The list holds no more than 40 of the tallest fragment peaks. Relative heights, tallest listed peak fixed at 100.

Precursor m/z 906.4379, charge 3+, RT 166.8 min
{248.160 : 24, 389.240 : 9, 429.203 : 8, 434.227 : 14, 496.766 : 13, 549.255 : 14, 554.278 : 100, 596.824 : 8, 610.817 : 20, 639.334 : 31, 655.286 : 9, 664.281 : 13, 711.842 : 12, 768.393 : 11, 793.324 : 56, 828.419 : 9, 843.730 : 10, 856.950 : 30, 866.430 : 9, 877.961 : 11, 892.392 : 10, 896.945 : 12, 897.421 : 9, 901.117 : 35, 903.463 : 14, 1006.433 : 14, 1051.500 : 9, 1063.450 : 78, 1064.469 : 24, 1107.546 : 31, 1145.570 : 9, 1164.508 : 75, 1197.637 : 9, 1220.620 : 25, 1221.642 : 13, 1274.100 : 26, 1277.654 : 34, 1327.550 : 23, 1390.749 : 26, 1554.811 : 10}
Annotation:
y2	248.160
y4	434.227
y5	549.255
b11^2+	639.334
y12-18^2+	655.286
y6	664.281
b13-18^2+	768.393
y7	793.324
y8	892.392
y9	1006.433
y10	1063.450
y11	1164.508
y22^2+	1274.100
b11	1277.654
y12	1327.550
b12	1390.749
Candidate sequences: {"VAPYFERSIVDLYTGNVEDDADTK": "very strong, 99%"}
Modified residues: none; Chemical formula: C120H181N29O43; Theoretical neutral mass: 2716.2868 Da; Precursor error: +1.9 ppm; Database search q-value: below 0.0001; Protein match: ERO1-like protein beta (Ero1b, Q8R2E9); Protein positions: 317-340; Measured neutral mass: 2716.292 Da; Residues whose order the peaks leave open: V1-A2, P3-D11, A21-D22, T23-K24

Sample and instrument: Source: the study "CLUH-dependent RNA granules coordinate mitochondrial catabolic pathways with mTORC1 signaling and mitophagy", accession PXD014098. Sample species: Mus musculus. Proteins were subjected to digestion with trypsin. Spectra from Q Exactive, fragmentation method HCD.